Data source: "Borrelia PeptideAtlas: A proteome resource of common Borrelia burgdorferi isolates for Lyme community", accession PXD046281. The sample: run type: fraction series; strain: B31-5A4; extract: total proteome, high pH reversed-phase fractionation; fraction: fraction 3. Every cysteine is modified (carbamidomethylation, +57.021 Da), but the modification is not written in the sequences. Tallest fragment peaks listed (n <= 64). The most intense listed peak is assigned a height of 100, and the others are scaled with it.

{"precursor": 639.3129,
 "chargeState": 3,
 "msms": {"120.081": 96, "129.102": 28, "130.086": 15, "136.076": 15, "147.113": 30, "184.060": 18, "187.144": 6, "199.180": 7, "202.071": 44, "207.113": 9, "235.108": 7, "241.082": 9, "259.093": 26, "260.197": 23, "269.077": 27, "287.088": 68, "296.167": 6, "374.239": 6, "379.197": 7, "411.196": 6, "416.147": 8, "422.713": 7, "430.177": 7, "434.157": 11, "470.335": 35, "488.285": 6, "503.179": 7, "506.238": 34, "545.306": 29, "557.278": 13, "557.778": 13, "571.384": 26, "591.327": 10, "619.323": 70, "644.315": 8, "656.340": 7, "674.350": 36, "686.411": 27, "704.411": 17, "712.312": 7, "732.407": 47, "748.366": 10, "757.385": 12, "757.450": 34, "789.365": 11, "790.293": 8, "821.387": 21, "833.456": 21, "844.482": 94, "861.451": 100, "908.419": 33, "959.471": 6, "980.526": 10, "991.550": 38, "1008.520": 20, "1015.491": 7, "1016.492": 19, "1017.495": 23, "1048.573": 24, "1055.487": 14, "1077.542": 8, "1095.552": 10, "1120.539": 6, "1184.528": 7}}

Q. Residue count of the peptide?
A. 16 residues in total.

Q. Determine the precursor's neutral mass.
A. A neutral mass of 1914.917 Da follows from (m/z − 1.00728) × 3.

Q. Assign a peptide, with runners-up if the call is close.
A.
* GRYEIIEFSM[Oxidation]EGNNLK, probability 99%

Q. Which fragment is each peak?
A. imm. F = 120.081 | y(1)-H2O = 129.102 | y(1)-NH3 = 130.086 | imm. Y = 136.076 | y(1) = 147.113 | internal-FS-CO = 207.113 | internal-FS = 235.108 | y(2) = 260.197 | y(3) = 374.239 | y(7)-CH4SO++ = 379.197 | y(7)++ = 411.196 | b(7)-NH3++ = 422.713 | y(4) = 488.285 | b(4) = 506.238 | y(5) = 545.306 | a(5) = 591.327 | b(5) = 619.323 | y(6)-H2O = 656.340 | y(6) = 674.350 | a(6) = 704.411 | b(6) = 732.407 | y(7)-CH4SO = 757.385 | y(7) = 821.387 | a(7) = 833.456 | b(7) = 861.451 | y(8) = 908.419 | a(8) = 980.526 | b(8) = 1008.520 | y(9) = 1055.487 | b(9)-H2O = 1077.542 | b(9) = 1095.552 | y(10)-CH4SO = 1120.539 | y(10) = 1184.528

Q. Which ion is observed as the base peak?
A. For m/z 861.451, the assignment is b(7): the first 7 residues (GRYEIIE), charge 1+.

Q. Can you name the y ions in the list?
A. y1, y2, y3, y4, y5, y6, y7, y8, y9 and y10.

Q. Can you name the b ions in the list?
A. b4, b5, b6, b7, b8 and b9.

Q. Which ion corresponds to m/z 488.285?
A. At m/z 488.285: y(4), corresponding to the last 4 residues (NNLK), charge 1+.